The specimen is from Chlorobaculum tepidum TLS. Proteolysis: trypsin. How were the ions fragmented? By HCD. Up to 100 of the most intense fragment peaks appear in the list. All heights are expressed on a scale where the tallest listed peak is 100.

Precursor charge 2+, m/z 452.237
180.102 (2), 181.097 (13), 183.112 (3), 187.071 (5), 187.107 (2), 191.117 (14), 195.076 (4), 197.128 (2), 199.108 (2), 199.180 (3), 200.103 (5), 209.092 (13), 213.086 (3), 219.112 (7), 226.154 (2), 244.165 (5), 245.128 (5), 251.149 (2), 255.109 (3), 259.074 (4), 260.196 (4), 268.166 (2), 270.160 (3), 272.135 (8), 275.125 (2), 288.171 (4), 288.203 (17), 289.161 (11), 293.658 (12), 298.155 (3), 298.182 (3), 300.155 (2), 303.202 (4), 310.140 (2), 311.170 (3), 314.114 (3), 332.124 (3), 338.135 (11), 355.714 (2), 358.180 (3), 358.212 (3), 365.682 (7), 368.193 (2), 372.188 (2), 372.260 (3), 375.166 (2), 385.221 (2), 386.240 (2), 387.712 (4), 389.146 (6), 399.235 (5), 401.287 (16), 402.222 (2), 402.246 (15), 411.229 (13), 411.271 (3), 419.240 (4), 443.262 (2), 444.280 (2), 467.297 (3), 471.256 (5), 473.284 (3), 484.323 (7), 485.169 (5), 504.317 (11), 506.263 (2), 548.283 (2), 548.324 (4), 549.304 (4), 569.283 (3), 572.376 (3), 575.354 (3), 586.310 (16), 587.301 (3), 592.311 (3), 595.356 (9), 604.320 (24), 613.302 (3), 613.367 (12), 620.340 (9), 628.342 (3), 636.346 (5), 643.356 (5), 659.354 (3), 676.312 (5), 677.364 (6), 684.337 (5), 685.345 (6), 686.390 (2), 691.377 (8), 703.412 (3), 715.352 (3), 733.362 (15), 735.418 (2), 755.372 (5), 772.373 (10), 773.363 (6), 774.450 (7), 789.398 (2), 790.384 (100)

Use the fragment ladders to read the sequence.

A precursor at m/z 452.237 with charge 2+ means a neutral mass of 902.459 Da.

y ladder from the C-terminus, baseline water + proton = 19.018:
y2 289.161: +270.143 = tentatively N + R, order unknown
y3 402.246: +113.085 = L/I
y? 604.320: +202.074 = tentatively A + M, or C + V, or D + S, order unknown
y? 733.362: +129.042 = E
y? 790.384: +57.022 = G
MH+ - last y ion: 113.08 = L/I

That gives LGE{202.074}L{270.143}; these steps do not settle the rest. Any L could be I.

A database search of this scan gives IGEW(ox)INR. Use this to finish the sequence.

202.074 Da is W(ox), whose residues add up to 202.074.
270.143 Da is NR, whose residues add up to 270.144.
The peptide's calculated mass is 902.461 Da.

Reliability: 90%
Fragment assignments: [(272.135, "y2-NH3"), (289.161, "y2"), (300.155, "b3"), (358.180, "y5-H2O 2+"), (385.221, "y3-NH3"), (389.146, "internal-GEW(ox)"), (402.246, "y3"), (586.310, "y4-H2O"), (604.320, "y4"), (715.352, "y5-H2O"), (733.362, "y5"), (772.373, "y6-H2O"), (773.363, "y6-NH3"), (790.384, "y6")]